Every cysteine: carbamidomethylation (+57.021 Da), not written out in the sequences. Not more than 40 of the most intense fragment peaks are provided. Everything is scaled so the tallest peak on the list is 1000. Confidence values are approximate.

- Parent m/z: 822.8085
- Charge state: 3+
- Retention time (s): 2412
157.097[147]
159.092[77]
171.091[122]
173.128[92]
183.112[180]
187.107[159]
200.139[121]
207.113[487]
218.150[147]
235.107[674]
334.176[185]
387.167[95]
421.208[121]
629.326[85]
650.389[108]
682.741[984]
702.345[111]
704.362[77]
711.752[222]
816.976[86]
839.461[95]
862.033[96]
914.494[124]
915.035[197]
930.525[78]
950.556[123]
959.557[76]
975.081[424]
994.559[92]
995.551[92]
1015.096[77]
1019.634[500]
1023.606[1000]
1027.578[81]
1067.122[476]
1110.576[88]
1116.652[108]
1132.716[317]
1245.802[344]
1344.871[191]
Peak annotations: 187.107 -> internal-VS | 200.139 -> y2-H2O | 207.113 -> a2 | 218.150 -> y2 | 235.107 -> b2 | 334.176 -> b3 | 421.208 -> b4 | 702.345 -> internal-PPEYSK | 704.362 -> internal-PEYSKV | 711.752 -> y20³⁺ | 862.033 -> y16²⁺ | 975.081 -> y18²⁺ | 1015.096 -> y19-NH3²⁺ | 1019.634 -> y10 | 1023.606 -> y19²⁺ | 1067.122 -> y20²⁺ | 1116.652 -> y21²⁺ | 1132.716 -> y11 | 1245.802 -> y12 | 1344.871 -> y13
First choice: AYVSPPEYSKVILPIRPAAPVAK [very likely, 90%]
Molecular formula: C117H188N28O30
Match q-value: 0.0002
Protein match: Chorion protein S19 (Cp19, P07186)
Taxon: Drosophila melanogaster

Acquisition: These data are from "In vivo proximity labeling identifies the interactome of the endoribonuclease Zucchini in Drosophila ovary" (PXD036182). The sample analysed here came from Drosophila melanogaster. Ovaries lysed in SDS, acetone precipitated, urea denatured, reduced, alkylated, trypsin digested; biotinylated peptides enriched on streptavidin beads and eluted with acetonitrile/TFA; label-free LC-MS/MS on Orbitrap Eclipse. Conditions of this sample: material: ovary; extract: streptavidin-enriched biotinylated peptides. Proteins were subjected to digestion with trypsin. These are HCD spectra acquired on Orbitrap Eclipse.